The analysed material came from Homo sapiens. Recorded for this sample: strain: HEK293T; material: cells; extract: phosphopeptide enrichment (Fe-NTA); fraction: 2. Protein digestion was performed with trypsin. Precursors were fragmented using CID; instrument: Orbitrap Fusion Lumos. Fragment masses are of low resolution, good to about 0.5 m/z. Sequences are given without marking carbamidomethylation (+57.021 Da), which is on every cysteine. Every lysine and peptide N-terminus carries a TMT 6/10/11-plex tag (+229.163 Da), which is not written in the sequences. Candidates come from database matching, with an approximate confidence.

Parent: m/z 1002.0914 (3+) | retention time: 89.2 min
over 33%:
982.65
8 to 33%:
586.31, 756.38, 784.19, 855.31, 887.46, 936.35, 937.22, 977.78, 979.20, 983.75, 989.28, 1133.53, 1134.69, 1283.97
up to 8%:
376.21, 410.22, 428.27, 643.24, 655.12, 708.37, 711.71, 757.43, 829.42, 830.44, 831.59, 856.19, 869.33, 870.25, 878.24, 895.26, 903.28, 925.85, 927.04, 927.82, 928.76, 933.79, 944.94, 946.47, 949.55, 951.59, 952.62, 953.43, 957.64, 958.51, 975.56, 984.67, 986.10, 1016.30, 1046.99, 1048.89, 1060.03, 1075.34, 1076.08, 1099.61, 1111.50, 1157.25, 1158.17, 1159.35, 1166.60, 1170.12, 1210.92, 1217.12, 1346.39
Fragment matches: 655.12: y_5, 784.19: y_6, 1157.25: y_9, 936.35: y_15++, 1075.34: y_17++, 586.31: b_4, 643.24: b_5, 756.38: b_6, 1133.53: b_9, 1283.97: b_21++, 895.26: y_7-H2O, 887.46: y_15-H3PO4++ or y_14++, 757.43: b_6 13C, 1158.17: y_9 13C
Possible sequences:
#1 GSLVGLVDYPDDEEEDEEEESS[+79.9663]PR [fair, 80%]
#2 GSLVGLVDYPDDEEEDEEEES[+79.9663]SPR [speculative, 20%]
Precursor neutral mass: 3003.252 Da